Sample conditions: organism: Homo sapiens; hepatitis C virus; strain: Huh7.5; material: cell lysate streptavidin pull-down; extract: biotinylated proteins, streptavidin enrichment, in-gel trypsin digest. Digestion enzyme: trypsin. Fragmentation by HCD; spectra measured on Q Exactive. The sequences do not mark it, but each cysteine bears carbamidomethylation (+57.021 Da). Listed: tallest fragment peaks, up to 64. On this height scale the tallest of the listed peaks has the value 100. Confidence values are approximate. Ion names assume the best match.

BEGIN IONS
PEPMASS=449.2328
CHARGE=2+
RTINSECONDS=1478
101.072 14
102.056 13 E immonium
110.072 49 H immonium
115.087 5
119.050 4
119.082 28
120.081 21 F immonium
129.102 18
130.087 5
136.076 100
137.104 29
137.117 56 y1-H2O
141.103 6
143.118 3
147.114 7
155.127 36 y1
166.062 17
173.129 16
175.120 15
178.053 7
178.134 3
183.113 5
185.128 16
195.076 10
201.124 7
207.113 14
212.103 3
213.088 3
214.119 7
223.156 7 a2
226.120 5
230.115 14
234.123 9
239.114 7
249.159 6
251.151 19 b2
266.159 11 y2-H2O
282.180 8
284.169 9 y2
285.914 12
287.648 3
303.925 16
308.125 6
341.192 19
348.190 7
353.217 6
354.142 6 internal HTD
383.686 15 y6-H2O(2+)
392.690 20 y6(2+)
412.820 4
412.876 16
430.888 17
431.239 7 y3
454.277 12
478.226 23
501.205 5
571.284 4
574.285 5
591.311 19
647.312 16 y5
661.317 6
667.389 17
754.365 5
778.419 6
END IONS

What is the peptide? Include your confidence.
1) IHTDFEK(+8.01) [confident]

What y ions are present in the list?
y1, y2, y3, y5 and y6.